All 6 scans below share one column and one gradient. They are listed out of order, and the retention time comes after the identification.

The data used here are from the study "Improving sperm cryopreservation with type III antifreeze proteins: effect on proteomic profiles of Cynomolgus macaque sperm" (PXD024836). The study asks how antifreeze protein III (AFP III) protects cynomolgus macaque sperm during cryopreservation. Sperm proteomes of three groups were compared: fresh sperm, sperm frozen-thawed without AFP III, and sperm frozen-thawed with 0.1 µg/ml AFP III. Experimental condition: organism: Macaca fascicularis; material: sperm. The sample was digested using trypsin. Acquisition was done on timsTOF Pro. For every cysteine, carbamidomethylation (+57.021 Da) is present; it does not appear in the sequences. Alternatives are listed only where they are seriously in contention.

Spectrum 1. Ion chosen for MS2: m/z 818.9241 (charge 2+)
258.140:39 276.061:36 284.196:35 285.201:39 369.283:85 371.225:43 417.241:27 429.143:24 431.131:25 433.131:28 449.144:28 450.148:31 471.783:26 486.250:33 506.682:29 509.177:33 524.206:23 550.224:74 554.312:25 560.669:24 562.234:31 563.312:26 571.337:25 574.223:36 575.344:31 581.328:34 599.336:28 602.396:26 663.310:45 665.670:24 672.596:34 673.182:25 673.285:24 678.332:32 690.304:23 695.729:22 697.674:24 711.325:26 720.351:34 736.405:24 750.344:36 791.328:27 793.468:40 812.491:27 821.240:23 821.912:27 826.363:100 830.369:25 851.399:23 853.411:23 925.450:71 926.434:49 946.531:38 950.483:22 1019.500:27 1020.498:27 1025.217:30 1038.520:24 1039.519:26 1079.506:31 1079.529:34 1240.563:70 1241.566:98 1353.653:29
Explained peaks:
- y4, 550.224
- y5 +L, 663.310
- y6 +Y, 826.363
- y7 +V, 925.450
- y8 +L, 1038.520
- y10 +SD, 1240.563
- y11 +L, 1353.653
- b3 +LGL, 284.196
- b6 +LSD, 599.336
- y2-17, 258.140
- y8-18, 1020.498
- b6-18, 581.328
- b8-18, 793.468
- a6, 571.337
- int(GLLS), 371.225
- y8 iso1, 1039.519
- y10 iso1, 1241.566
Leading candidate: LGLLSDLVYLDCQK
Reliability: 0.99
Elution time: 73.2 minutes

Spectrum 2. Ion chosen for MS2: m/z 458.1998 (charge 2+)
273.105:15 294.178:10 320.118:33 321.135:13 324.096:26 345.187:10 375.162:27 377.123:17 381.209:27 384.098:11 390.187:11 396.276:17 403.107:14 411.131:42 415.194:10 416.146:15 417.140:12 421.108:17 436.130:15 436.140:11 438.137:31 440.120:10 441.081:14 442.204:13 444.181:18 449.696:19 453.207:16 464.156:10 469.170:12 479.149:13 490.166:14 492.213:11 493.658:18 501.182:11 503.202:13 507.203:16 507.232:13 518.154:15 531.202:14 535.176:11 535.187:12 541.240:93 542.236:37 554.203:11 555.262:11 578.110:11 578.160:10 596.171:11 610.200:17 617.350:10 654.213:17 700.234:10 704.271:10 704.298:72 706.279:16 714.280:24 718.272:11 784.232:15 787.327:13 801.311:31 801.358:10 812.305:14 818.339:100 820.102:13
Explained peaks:
- y2 +FK, 294.178
- y3 +S, 381.209
- y4 +C, 541.240
- y5 +Y, 704.298
- y6 +N, 818.339
- b3 +PNY, 375.162
- b4 +C, 535.187
- y6-17, 801.311
- int(YCS), 411.131
- int(NYC), 438.137
Leading candidate: PNYCSFK
Reliability: 0.98
Elution time: 47.3 minutes

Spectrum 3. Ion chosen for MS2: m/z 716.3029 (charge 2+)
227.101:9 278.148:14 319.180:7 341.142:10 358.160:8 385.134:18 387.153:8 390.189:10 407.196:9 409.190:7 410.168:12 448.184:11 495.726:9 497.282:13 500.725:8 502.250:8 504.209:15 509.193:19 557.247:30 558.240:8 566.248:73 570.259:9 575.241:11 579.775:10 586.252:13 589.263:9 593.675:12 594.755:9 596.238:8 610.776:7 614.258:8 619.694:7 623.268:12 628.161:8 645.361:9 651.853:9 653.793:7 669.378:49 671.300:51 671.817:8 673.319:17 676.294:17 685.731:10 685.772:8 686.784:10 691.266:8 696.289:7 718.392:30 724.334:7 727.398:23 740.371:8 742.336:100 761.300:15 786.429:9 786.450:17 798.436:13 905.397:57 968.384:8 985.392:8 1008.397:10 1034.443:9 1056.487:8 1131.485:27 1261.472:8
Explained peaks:
- y2 +MK, 278.148
- y3 +Q(+0.98), 407.196
- y4 +Y, 570.259
- y5 +T, 671.300
- y6 +A, 742.336
- y7 +Y, 905.397
- y8 +E, 1034.443
- y9 +P, 1131.485
- y9^2, 566.248
- y10^2 +G, 594.755
- y11^2 +G, 623.268
- b8, 761.300
- y6-18, 724.334
- y9-18^2, 557.247
- y10-17^2, 586.252
- y11-18^2, 614.258
- b6-18, 509.193
- int(PE), 227.101
- int(GGPE), 341.142
Leading candidate: ADGGPEYATYQ(+0.98)MK
Reliability: 0.98
Elution time: 20.6 minutes

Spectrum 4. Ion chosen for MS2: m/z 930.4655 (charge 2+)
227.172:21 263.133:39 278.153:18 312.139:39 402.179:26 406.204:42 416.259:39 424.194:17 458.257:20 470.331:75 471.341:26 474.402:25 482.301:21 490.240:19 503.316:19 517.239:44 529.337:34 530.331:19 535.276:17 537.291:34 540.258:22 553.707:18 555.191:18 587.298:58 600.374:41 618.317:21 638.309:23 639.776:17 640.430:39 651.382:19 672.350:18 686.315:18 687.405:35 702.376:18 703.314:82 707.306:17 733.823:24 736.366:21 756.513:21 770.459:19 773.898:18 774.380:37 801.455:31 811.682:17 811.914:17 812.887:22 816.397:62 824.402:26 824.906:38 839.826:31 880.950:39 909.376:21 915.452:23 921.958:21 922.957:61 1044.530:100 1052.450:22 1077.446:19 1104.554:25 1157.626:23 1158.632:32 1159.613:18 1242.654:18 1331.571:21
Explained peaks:
- y3 +LQR, 416.259
- y4 +L, 529.337
- y5 +A, 600.374
- y6 +S, 687.405
- y7 +N, 801.455
- y9 +DQ, 1044.530
- y10 +I, 1157.626
- y11^2 +W, 672.350
- y12^2 +Q, 736.366
- b5, 517.239
- b6 +W, 703.314
- b7 +I, 816.397
- b12, 1331.571
- precursor-17^2, 921.958
- y10 iso1, 1158.632
Leading candidate: MGSLQWIDQNSALLQR
Reliability: 0.99
Elution time: 58.1 minutes

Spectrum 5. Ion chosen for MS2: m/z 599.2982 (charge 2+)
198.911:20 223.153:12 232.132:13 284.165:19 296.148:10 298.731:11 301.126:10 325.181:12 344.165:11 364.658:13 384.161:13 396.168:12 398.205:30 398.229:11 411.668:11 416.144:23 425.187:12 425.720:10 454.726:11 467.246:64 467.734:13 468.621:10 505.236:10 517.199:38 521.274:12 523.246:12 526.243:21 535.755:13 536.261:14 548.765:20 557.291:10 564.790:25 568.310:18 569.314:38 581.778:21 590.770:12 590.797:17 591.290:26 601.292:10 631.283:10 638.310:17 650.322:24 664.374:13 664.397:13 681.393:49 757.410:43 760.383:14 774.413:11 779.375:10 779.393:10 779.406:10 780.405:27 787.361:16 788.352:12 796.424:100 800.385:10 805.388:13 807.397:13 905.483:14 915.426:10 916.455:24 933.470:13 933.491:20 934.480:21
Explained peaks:
- y2 +HK, 284.165
- y3 +N, 398.205
- y5 +GL, 568.310
- y6 +I, 681.393
- y7 +D, 796.424
- y8 +H, 933.491
- y8^2, 467.246
- y9^2 +Y, 548.765
- b4, 517.199
- b6^2 +IG, 344.165
- b7 +L, 800.385
- b9^2 +NH, 526.243
- y6-17, 664.374
- y7-17, 779.406
- y8-17, 916.455
- b3-18, 384.161
- precursor-17^2, 590.797
Leading candidate: TYHDIGLNHK
Reliability: 0.99
Elution time: 23.2 minutes

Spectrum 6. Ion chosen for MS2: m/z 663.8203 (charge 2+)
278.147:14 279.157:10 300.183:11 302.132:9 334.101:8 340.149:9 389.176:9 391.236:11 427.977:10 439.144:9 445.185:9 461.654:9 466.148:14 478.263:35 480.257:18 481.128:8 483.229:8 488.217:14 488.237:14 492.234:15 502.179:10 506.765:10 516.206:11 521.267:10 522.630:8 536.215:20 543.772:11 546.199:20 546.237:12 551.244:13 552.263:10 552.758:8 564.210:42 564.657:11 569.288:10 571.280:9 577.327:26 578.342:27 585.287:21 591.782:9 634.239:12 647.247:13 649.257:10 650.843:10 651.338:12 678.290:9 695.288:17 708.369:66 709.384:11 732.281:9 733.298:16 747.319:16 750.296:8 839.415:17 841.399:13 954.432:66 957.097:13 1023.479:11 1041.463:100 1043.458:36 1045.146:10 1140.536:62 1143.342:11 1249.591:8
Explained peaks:
- y2 +MK, 278.147
- y3 +I, 391.236
- y4 +S, 478.263
- y5 +V, 577.327
- y6 +M, 708.369
- y7 +M, 839.415
- y8 +D, 954.432
- y9 +S, 1041.463
- y10 +V, 1140.536
- b5, 488.237
- b7 +MM, 750.296
- int(VSD), 302.132
- int(SDM), 334.101
Leading candidate: SVVSDMMVSIMK
Reliability: 0.99
Elution time: 64.7 minutes